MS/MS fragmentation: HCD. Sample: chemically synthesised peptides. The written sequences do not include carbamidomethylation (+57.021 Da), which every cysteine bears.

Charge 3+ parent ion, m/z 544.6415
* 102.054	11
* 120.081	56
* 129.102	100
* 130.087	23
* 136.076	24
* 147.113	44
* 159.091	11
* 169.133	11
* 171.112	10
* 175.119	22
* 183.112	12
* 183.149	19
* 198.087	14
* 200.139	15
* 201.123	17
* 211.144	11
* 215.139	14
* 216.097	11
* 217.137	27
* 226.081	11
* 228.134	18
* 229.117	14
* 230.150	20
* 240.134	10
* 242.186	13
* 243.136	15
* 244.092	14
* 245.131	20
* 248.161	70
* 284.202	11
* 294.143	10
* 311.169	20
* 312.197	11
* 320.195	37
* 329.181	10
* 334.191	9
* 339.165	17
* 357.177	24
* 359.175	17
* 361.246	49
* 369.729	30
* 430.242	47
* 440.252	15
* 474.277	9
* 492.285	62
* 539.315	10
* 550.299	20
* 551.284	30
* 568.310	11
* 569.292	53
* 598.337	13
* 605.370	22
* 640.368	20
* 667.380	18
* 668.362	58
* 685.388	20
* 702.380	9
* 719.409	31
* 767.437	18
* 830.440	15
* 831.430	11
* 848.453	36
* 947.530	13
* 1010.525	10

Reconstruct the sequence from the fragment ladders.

Charge 3+ and m/z 544.6415 put the neutral mass of the precursor at 1630.903 Da.

Start at 19.018 (water plus a proton) and follow the y series from the C-terminus:
y1 147.113: +128.095 = K
y2 248.161: +101.048 = T
y3 361.246: +113.085 = L/I
y4 492.285: +131.039 = M
y5 605.370: +113.085 = L/I
y6 719.409: +114.039 = N
y7 848.453: +129.044 = E
y8 947.530: +99.077 = V
Gap from the last y ion to MH+: 684.38 = a stretch that the mass alone does not identify

We read the b series from the N-terminus, starting from a proton (1.007):
b2 216.097: +215.090 = possibly N + T, or Q + S (order not shown)
b3 329.181: +113.084 = L/I
b? 685.388: +356.207 = a stretch that the mass alone does not identify

These steps get as far as <gap 215.090>L<gap 356.207>VENLMLTK, leaving the gaps open. Leu and Ile weigh the same, so both are written L.

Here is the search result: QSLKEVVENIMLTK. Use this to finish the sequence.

215.090: QS, 215.091 by calculation
356.207: KEV, 356.206 by calculation
Calculated mass 1630.896 Da; observed 1630.903 Da.

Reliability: very strong, 99%
Ions assigned: 102.054 [immonium E]; 129.102 [y1-H2O]; 130.087 [y1-NH3]; 147.113 [y1]; 183.112 [internal SL-H2O]; 198.087 [b2-H2O]; 200.139 [internal NI-CO]; 201.123 [internal SL]; 215.139 [internal LT]; 216.097 [b2]; 217.137 [internal IM-CO]; 226.081 [internal EN-H2O]; 228.134 [internal NI]; 229.117 [internal EV]; 230.150 [y2-H2O]; 242.186 [internal LK]; 244.092 [internal EN]; 245.131 [internal IM]; 248.161 [y2]; 311.169 [b3-H2O]; 329.181 [b3]; 334.191 [b6-H2O 2+]; 339.165 [internal ENI-H2O]; 357.177 [internal ENI]; 359.175 [internal NIM]; 361.246 [y3]; 440.252 [b4-NH3]; 474.277 [y4-H2O]; 492.285 [y4]; 568.310 [b5-H2O]; 569.292 [b5-NH3]; 605.370 [y5]; 667.380 [b6-H2O]; 668.362 [b6-NH3]; 685.388 [b6]; 702.380 [y6-NH3]; 719.409 [y6]; 767.437 [b7-NH3]; 830.440 [y7-H2O]; 831.430 [y7-NH3]; 848.453 [y7]; 947.530 [y8]; 1010.525 [b9-NH3]